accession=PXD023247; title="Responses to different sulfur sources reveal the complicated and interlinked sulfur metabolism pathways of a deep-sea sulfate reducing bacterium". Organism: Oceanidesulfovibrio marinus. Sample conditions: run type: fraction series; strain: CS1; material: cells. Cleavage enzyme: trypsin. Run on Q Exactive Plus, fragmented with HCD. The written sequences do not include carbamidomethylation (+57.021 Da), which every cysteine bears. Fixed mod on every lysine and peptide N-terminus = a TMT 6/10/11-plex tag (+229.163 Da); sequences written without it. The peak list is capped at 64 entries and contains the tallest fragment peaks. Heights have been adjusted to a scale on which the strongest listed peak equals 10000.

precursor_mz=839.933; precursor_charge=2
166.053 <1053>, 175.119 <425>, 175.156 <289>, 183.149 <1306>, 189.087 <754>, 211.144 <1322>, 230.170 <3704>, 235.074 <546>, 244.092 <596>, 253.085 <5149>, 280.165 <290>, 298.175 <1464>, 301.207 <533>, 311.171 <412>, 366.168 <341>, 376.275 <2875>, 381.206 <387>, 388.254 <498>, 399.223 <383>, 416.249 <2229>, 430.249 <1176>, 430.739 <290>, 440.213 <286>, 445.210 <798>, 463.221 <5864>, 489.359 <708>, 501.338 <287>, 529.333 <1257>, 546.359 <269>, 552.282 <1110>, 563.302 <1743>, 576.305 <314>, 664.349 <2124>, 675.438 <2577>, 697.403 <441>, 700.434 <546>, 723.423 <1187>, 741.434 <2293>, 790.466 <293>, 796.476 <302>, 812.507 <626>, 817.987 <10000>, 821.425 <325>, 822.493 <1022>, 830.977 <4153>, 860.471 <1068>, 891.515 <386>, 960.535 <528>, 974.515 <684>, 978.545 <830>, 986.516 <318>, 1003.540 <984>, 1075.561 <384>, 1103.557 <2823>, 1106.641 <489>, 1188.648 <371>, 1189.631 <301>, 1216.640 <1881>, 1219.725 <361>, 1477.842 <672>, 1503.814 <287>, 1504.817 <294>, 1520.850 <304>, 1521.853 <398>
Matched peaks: y1 166.05 | y2-64 189.09 | tag ion 230.17 | y2-18 235.07 | y2 253.09 | TPV-18 internal 280.17 | TPV internal 298.18 | b1 301.21 | PVN internal 311.17 | y3 366.17 | y4-64 399.22 | PVNE internal 440.21 | y4-18 445.21 | y4 463.22 | b3 563.30 | y5 576.31 | b4 664.35 | b6 860.47 | b7 974.52 | a8 1075.56 | b8 1103.56 | a9 1188.65 | b9 1216.64
Match: AFDTPVNELPLSM(ox) [firm]
Modified residues: oxidation on M13
Chemical formula: C72[13C]4H120N15[15N]O24S
Theoretical neutral mass: 1677.8487 Da
Intensity explained: 42%
Order not shown by the fragments: F2-D3, P5-V6